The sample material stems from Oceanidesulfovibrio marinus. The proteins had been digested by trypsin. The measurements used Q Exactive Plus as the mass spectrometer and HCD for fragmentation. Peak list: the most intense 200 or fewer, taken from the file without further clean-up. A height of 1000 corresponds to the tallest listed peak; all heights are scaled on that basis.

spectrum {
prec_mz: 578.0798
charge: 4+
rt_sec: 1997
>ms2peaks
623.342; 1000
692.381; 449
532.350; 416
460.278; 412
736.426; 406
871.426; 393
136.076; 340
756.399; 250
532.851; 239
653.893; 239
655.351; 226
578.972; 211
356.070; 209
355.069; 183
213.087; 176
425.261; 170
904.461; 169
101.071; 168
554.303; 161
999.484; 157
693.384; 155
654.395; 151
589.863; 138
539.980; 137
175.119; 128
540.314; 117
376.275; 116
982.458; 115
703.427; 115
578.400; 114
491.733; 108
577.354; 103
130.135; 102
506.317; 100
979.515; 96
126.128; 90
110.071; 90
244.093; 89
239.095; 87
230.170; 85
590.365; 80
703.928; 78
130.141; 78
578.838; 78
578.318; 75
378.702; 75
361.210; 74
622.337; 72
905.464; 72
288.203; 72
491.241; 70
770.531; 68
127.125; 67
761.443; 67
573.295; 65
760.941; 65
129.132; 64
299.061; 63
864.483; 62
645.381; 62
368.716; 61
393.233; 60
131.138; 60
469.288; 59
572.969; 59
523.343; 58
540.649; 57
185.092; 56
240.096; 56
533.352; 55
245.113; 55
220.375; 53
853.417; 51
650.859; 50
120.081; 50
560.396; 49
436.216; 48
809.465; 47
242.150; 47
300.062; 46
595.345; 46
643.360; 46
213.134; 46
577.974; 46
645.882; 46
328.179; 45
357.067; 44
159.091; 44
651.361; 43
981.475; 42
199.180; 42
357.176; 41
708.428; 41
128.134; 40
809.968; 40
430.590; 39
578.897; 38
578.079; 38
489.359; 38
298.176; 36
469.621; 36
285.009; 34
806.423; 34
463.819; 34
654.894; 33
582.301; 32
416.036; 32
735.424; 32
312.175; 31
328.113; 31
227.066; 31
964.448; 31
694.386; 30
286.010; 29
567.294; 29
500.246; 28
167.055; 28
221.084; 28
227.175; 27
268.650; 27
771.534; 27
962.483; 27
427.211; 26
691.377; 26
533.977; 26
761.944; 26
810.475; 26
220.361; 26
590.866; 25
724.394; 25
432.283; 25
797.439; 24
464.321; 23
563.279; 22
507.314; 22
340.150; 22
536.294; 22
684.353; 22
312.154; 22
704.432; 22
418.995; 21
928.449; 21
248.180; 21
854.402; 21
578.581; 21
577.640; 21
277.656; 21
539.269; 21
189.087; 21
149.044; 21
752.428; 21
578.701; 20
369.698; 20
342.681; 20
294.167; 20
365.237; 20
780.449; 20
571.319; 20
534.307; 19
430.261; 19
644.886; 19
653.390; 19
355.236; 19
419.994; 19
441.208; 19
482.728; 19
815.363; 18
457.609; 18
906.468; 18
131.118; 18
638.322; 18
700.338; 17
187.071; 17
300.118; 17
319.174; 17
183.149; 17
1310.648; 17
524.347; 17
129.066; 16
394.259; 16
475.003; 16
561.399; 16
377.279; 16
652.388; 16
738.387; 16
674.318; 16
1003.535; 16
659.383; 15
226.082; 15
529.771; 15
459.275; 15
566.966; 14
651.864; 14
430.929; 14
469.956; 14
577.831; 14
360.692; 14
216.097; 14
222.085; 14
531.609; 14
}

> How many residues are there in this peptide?
The peptide has 16 residues.

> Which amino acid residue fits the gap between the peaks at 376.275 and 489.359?
Between the peaks lies a gap of 113.084, matching leucine or isoleucine (L/I), for which the residue mass is 113.084.

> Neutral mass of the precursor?
2308.290 Da, from (m/z − 1.00728) × 4.

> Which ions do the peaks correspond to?
376.275 y1
489.359 y2
560.396 y3
770.531 y5
463.819 y6^2
532.350 y7^2
355.236 y7^3
589.863 y8^2
653.893 y9^2
703.427 y10^2
469.288 y10^3
760.941 y11^2
809.465 y12^2
539.980 y12^3
393.233 b1
506.317 b2
692.381 b4
904.461 b6
1003.535 b7
644.886 y9-H2O^2
645.381 y9-NH3^2
752.428 y11-NH3^2
365.237 a1
578.079 prec^4
312.154 internal PDV
328.113 internal DPD
101.071 immonium Q
110.071 immonium H
136.076 immonium Y
230.170 intact tag
126.128 reporter ion
127.125 reporter ion
128.134 reporter ion
129.132 reporter ion
130.135 reporter ion
130.141 reporter ion
131.138 reporter ion
377.279 y1 M+1
464.321 y6^2 M+1
469.621 y10^3 M+1
469.956 y10^3 M+2
532.851 y7^2 M+1
533.352 y7^2 M+2
540.314 y12^3 M+1
540.649 y12^3 M+2
561.399 y3 M+1
590.365 y8^2 M+1
590.866 y8^2 M+2
645.882 y9-NH3^2 M+1
654.395 y9^2 M+1
654.894 y9^2 M+2
693.384 b4 M+1
694.386 b4 M+2
703.928 y10^2 M+1
704.432 y10^2 M+2
761.443 y11^2 M+1
761.944 y11^2 M+2
771.534 y5 M+1
809.968 y12^2 M+1
810.475 y12^2 M+2
905.464 b6 M+1
906.468 b6 M+2

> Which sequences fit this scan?
(tmt)-YLADPDVQDHRPIALK(tmt)
Chance of being right: 0.99
Alternatives: none close
Probably mixed in: (tmt)-MVYLQDTTEHLR (3+), giving y1 175.119, y2 288.203, y3 425.261, b2 460.278, y4 554.303, b3 623.342, y5 655.351, b4 736.426, y6 756.399, b5 864.483, y7 871.426, b6 979.515, y8 999.484, b9 1310.648